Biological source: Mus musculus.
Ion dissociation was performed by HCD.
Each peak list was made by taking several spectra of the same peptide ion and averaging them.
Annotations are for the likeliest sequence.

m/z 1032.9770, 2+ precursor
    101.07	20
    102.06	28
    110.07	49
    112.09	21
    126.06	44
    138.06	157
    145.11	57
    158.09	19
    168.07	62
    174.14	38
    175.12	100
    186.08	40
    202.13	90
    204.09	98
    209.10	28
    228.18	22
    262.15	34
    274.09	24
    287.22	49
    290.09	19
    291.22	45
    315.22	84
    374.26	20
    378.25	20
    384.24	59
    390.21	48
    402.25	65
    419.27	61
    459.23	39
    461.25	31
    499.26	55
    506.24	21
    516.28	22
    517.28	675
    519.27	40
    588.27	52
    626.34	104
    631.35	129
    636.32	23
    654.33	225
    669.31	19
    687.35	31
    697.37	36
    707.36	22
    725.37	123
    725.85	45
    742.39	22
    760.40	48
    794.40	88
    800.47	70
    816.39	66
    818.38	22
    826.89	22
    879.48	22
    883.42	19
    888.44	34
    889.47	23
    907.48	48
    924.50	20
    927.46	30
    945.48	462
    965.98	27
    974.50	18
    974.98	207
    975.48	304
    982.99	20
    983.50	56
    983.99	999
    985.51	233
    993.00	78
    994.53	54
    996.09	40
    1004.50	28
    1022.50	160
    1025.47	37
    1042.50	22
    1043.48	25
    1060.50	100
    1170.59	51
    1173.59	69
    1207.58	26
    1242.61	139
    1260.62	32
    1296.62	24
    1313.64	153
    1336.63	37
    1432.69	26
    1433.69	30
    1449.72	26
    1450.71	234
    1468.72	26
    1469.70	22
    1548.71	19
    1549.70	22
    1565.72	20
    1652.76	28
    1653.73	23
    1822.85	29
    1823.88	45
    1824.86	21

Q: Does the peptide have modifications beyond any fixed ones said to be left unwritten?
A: Yes, it carries an iTRAQ 4-plex tag on the N-terminus and phosphorylation on S7.

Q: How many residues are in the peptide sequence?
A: A total of 18 residues.

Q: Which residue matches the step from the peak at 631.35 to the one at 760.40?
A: Gap 129.05: glutamate (E), residue mass 129.04.

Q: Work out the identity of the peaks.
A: y1+ (175.12) | y2+ (262.15) | y3+ (390.21) | y4+ (461.25) | y6+ (631.35) | y7+ (760.40) | y9+ (945.48) | y10+ (1060.50) | y11+ (1173.59) | b1+ (202.13) | b2+ (315.22) | b3+ (402.25) | b4+ (517.28) | b5+ (654.33) | b6+ (725.37) | y1-NH3+ (158.09) | y7-H2O+ (742.39) | y9-H2O+ (927.46) | y10-H2O+ (1042.50) | y10-NH3+ (1043.48) | y12-H3PO4+ (1242.61) | y13-H3PO4+ (1313.64) | y14-H3PO4+ (1450.71) | y14-H3PO4++ (725.85) | y15-H3PO4+ (1565.72) | y16-H3PO4+ (1652.76) | b3-H2O+ (384.24) | b4-H2O+ (499.26) | b5-H2O+ (636.32) | b6-H2O+ (707.36) | b7-H3PO4+ (794.40) | b8-H3PO4+ (907.48) | b9-H3PO4+ (1022.50) | b11-H3PO4+ (1207.58) | b12-H3PO4+ (1336.63) | b13-H3PO4+ (1449.72) | a1+ (174.14) | a2+ (287.22) | a3+ (374.26) | a5+ (626.34) | a6+ (697.37) | prec-H3PO4++ (983.99) | int HA (209.10) | imm(Q) (101.07) | imm(E) (102.06) | imm(H) (110.07) | imm(R-NH3) (112.09) | intact tag (145.11)

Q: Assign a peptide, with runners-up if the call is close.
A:
#1 (itraq4)-GLSDHAS(ph)LDGQELGAQSR (99%)

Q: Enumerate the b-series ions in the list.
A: b1, b2, b3, b4, b5 and b6.

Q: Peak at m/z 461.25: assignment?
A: The annotation at m/z 461.25 is y4+, which stands for the last 4 residues (AQSR), charge 1+.